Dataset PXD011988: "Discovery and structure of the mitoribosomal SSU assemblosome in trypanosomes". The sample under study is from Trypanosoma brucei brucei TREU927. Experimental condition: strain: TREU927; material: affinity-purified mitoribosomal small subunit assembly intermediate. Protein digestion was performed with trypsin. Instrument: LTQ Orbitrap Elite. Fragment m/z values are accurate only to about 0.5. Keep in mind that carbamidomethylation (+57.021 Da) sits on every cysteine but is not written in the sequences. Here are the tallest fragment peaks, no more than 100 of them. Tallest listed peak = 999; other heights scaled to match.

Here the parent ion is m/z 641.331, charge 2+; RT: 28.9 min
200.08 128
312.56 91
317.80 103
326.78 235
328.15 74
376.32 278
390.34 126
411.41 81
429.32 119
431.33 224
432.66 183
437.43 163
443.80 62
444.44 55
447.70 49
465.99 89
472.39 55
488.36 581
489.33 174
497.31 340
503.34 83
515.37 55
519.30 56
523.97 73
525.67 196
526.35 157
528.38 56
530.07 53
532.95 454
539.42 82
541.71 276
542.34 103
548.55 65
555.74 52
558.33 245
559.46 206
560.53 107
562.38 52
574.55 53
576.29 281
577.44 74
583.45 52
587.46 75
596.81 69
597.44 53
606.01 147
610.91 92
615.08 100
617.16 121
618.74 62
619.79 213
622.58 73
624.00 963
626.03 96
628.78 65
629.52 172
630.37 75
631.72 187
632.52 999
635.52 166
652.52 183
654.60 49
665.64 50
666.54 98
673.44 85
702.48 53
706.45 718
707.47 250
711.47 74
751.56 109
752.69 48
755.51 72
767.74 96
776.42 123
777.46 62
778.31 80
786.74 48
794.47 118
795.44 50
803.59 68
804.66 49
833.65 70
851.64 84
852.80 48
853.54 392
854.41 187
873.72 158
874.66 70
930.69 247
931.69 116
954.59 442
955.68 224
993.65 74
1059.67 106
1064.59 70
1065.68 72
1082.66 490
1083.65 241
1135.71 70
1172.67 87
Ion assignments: b2 (200.08) | b3 (328.15) | b4 (429.32) | y4 (431.33) | y5 (488.36) | y5 iso1 (489.33) | y10-H2O²⁺ (532.95) | b5-H2O (558.33) | b5 (576.29) | b5 iso1 (577.44) | y11²⁺ (606.01) | prec-H2O²⁺ (632.52) | y6 (635.52) | y7 (706.45) | y7 iso1 (707.47) | b7-H2O (776.42) | b7 (794.47) | b7 iso1 (795.44) | y8 (853.54) | y8 iso1 (854.41) | y9 (954.59) | y9 iso1 (955.68) | y10-H2O (1064.59) | y10-NH3 (1065.68) | y10 (1082.66) | y10 iso1 (1083.65) | b11 (1135.71)
Potential peptides:
1. AQQTFAFGGNIK, secure
Molecular formula: C58H88N16O17; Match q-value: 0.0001; From protein: G domain-containing protein (Tb08.26A17.870, Q57XB3); Protein's organism: Trypanosoma brucei; Measured neutral mass: 1280.647 Da